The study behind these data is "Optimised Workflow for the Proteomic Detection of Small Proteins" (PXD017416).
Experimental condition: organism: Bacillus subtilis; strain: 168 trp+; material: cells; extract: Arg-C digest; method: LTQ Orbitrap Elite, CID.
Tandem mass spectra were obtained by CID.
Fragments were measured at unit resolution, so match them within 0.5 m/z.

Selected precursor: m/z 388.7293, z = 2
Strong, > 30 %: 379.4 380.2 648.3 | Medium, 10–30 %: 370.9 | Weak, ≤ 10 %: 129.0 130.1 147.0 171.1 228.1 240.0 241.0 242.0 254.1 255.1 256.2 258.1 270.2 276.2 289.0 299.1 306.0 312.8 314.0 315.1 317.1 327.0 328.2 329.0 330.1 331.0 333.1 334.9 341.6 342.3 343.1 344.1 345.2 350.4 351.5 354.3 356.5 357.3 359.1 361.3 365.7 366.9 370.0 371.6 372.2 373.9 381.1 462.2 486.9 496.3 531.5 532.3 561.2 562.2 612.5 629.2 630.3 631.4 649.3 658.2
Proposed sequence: KSVESVK
Assignment confidence: near certain, 99%
Close rivals: none found
Backbone bonds with an ion: 4 of 6
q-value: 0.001
Precursor neutral mass: 775.444 Da
Annotation:
379.4  p-H2O++
648.3  y6+
649.3  y6+ M+1
129.0  y1-H2O+
561.2  y5+
333.1  y3+
147.0  y1+
562.2  y5+ M+1